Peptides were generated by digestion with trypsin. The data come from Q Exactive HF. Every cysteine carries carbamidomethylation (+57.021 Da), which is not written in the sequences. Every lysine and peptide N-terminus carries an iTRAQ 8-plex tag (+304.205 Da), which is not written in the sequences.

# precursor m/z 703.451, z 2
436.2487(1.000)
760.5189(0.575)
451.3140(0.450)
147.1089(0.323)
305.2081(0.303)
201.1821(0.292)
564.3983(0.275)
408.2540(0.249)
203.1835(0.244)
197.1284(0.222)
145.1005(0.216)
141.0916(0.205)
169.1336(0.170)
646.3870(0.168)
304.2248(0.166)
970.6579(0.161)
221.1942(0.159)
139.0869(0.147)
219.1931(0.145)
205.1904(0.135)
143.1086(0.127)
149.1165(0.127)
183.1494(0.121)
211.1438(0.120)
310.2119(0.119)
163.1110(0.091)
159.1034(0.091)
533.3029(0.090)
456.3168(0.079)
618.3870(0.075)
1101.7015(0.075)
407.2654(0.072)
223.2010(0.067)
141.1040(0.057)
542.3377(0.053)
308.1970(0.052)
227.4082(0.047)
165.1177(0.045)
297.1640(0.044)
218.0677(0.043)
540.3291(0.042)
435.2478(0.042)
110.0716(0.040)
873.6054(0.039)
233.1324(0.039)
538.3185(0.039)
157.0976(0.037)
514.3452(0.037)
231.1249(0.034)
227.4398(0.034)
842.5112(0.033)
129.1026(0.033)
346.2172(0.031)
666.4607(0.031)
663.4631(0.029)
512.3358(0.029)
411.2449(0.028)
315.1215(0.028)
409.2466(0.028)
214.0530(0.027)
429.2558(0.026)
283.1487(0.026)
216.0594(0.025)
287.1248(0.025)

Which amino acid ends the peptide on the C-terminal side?
Residue: lysine (K).

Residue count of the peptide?
7 amino acid residues.

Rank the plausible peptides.
1) MPIPVIK (99%)

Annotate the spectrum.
{"y1": 451.3140, "y2": 564.3983, "y3": 663.4631, "y4": 760.5189, "y5": 873.6054, "y6": 970.6579, "b1": 436.2487, "b2": 533.3029, "b3": 646.3870, "b5": 842.5112, "a1": 408.2540, "a3": 618.3870, "internal PIP": 308.1970, "internal IPV": 310.2119, "internal PIPV": 407.2654, "tag ion": 305.2081}

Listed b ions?
b1, b2, b3 and b5.

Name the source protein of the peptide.
Fumarate hydratase, mitochondrial (A0A8C2RRH7), residues 88 to 94; it is shared, with other genes numbering 4.

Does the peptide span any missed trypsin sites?
The peptide contains none.